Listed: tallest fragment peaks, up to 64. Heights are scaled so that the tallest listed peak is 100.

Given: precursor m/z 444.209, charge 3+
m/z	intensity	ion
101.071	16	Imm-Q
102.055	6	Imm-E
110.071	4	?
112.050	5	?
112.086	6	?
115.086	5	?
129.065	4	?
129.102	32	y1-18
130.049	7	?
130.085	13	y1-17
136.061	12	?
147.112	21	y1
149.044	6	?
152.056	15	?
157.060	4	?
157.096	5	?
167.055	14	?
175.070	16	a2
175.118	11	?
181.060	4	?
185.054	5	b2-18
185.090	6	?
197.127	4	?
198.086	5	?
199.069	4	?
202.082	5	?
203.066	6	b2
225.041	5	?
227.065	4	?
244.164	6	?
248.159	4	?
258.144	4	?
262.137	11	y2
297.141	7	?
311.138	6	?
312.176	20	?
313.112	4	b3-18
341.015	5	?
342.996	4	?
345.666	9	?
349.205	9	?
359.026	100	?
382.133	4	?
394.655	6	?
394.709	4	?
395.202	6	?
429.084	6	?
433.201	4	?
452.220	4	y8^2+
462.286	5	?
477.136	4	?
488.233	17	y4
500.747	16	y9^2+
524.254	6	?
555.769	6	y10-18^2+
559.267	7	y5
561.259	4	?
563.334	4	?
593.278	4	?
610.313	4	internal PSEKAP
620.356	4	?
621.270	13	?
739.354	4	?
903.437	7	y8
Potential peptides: {"DSQPSEKAPEDK": "99%"}
Modified residues: none
Chemical formula: C54H87N15O24
Calculated mass: 1329.6048 Da
Share of listed intensity explained: 33%
Bond coverage: 7 of 11
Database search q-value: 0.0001
Source protein: Neurofilament heavy polypeptide (Nefh, P16884)
Species: Rattus norvegicus
Observed mass: 1329.605 Da

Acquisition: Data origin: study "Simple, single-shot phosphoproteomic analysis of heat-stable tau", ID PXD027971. The study covers Macaca mulatta and Rattus norvegicus. Protein cleavage by trypsin. The mass spectrometer used for acquisition was Q Exactive.